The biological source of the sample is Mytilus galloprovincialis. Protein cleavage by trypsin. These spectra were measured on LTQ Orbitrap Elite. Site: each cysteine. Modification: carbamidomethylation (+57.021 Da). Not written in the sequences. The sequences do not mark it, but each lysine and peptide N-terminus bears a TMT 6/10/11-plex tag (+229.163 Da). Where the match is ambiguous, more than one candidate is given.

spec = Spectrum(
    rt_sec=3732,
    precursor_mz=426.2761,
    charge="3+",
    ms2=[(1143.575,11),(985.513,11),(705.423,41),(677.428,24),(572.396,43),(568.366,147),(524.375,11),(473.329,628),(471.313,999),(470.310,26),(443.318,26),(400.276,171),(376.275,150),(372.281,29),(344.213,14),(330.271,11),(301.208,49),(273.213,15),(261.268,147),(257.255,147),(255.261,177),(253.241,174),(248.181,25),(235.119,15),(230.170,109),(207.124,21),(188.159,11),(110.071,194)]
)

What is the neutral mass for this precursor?
The expression (m/z − 1.00728) × 3 evaluates to 1275.806 Da.

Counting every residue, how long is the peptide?
The peptide has 8 residues.

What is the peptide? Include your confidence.
AVAPHVPK [99%]

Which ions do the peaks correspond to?
110.071,H immonium
207.124,int PH-CO
230.170,whole tag
235.119,int PH
273.213,a1
301.208,b1
344.213,b5-H2O++
372.281,a2
376.275,y1
400.276,b2
443.318,a3
471.313,b3
473.329,y2
568.366,b4
572.396,y3
677.428,a5
705.423,b5

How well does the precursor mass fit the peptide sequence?
Theory gives m/z 426.2762; the error is then -0.3 ppm.

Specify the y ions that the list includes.
y1, y2 and y3.

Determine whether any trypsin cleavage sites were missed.
None.

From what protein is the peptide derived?
Small subunit ribosomal protein S36 (MGAL_10B054057, A0A8B6EXV5), residues 10 to 17.